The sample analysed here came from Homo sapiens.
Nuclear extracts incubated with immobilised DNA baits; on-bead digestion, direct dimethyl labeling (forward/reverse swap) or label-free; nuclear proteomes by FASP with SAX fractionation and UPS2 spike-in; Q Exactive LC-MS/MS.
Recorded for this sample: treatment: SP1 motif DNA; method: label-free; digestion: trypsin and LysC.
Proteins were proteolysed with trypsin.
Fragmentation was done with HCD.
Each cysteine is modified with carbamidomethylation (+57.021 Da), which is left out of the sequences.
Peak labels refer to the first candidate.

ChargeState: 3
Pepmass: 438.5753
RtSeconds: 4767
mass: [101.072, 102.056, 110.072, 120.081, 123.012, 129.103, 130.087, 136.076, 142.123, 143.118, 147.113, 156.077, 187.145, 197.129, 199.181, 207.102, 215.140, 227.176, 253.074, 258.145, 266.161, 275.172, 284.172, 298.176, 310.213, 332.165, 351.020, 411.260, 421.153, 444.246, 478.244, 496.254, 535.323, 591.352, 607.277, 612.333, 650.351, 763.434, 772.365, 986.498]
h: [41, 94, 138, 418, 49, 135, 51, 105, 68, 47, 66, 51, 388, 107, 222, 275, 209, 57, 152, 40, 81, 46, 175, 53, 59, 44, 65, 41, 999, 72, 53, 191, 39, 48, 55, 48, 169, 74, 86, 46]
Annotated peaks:
- 147.113: y1 +K
- 284.172: y2 +H
- 496.254: y4 +PD
- 772.365: y6 +FE
- 986.498: y8 +TL
- 215.140: b2 +IT
- 129.103: y1-H2O
- 130.087: y1-NH3
- 266.161: y2-H2O
- 478.244: y4-H2O
- 197.129: b2-H2O
- 310.213: b3-H2O
- 411.260: b4-H2O
- 187.145: a2
- 102.056: imm E
- 110.072: imm H
- 120.081: imm F
Plausible peptides:
- ITLTLFEPDHK - 0.99
Modified residues: none | Chemical formula: C61H96N14O18 | Calculated monoisotopic mass: 1312.7027 Da | Error: +1.0 ppm | Protein's organism: Homo sapiens | Precursor neutral mass: 1312.704 Da | Residues whose order the peaks leave open: I1-T2, T4-L5, F6-E7, P8-D9